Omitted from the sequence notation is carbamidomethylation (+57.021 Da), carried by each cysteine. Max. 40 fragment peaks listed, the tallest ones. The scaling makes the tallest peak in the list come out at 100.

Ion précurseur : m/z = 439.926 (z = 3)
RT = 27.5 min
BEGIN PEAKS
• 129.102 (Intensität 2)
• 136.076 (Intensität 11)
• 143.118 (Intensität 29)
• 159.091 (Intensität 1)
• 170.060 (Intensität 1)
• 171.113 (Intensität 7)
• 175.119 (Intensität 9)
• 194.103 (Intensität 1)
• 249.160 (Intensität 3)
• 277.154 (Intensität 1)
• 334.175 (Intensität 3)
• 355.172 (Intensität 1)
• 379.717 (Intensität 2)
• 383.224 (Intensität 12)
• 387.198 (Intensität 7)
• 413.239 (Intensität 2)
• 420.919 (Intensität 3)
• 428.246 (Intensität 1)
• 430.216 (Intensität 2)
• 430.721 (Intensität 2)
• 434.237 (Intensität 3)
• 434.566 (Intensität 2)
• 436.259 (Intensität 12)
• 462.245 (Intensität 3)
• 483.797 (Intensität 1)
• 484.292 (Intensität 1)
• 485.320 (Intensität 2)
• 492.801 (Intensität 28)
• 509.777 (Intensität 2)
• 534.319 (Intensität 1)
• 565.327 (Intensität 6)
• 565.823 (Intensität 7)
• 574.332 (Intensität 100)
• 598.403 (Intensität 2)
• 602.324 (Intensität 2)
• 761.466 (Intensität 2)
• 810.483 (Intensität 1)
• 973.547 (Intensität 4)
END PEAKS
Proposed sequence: GLYLLRSKPDR
Estimated probability: 99%
Modified residues: none | Theoretical neutral mass: 1316.7565 Da | Intensity explained: 89% | Backbone bonds with an ion: 8 of 10 | Measured neutral mass: 1316.756 Da | Order not fixed by the main ion series: S7-K8, P9-D10
Fragment annotation: {"136.076": "imm(Y)", "143.118": "a2", "171.113": "b2", "175.119": "y1", "194.103": "y3 2+", "249.160": "internal-LY-CO", "277.154": "internal-LY", "334.175": "b3", "379.717": "y6 2+", "383.224": "y9 3+", "387.198": "y3", "420.919": "y10 3+", "436.259": "y7 2+", "483.797": "y8-H2O 2+", "484.292": "y8-NH3 2+", "485.320": "internal-LRSK", "492.801": "y8 2+", "565.327": "y9-H2O 2+", "565.823": "y9-NH3 2+", "574.332": "y9 2+", "602.324": "y5"}

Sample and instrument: Sample conditions: run type: standard. Method used for fragmentation: HCD. Material: synthetic peptides.